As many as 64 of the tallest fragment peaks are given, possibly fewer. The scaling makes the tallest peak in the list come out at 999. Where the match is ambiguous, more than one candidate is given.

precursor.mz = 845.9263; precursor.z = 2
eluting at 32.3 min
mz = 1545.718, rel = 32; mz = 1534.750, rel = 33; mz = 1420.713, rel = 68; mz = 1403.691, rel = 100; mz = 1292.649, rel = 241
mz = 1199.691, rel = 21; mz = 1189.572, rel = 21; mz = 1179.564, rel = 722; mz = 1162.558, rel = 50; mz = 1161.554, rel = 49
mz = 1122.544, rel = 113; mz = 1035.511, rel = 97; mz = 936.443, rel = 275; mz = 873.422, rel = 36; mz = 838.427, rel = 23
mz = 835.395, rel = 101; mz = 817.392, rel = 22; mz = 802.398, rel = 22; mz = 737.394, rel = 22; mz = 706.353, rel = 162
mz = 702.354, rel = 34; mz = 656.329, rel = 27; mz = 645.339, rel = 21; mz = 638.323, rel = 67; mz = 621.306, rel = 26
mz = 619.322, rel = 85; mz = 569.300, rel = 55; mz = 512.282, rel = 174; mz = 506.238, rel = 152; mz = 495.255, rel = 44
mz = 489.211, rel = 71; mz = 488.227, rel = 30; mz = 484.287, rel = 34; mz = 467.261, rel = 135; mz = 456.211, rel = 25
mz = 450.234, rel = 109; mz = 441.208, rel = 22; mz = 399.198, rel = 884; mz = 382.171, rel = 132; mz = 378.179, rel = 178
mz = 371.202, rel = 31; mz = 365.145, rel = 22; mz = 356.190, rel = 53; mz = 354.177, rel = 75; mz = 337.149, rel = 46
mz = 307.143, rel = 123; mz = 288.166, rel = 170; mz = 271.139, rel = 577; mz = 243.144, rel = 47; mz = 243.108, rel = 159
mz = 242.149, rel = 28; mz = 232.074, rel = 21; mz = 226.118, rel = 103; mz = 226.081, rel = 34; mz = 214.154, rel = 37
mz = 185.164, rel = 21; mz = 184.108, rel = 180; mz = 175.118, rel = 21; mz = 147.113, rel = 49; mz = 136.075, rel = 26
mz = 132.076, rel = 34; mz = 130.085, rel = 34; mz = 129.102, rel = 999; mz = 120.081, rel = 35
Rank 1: [+57.0215]-VNQIGSVTESLQAC[+57.0215]K
Match probability: 75%
Other candidates: [+57.0215]-VNQIGSVTESIQAC[+57.0215]K, 10%
I/L variants: identical fragment masses.
Neutral mass: 1689.838 Da
Assigned peaks (best match):
129.102: a1
399.198: b3
1179.564: y11
271.139: b2
936.443: y8
1292.649: y12
378.179: y3
512.282: b4
706.353: y6
243.108: int. NQ
506.238: y4
382.171: b3-NH3
307.143: y2
1122.544: y10
835.395: y7
1403.691: y13-NH3
1035.511: y9
619.322: y5
489.211: y4-NH3
1420.713: y13
638.323: b6-H2O
569.300: b5
356.190: int. NQI
1162.558: y11-H2O iso1
147.113: y1
1161.554: y11-H2O
243.144: a2
495.255: b4-NH3
214.154: int. QI-CO
484.287: a4
130.085: y1-NH3
1534.750: y14
371.202: a3
488.227: y4-H2O
242.149: int. QI
656.329: b6
737.394: b7-H2O
817.392: y7-H2O
232.074: int. AC[+57.0215]

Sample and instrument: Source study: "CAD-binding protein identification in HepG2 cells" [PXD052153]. Organism(s): Homo sapiens. Conditions of this sample: strain: HepG2; material: cell lysate; genotype: stable expression of FLAG-tagged CAD; treatment: pull-down with bait FLAG-CAD; extract: anti-FLAG M2 affinity purification, on-bead tryptic digest. Enzyme used for proteolysis: trypsin. Fragmentation by HCD; spectra measured on Q Exactive.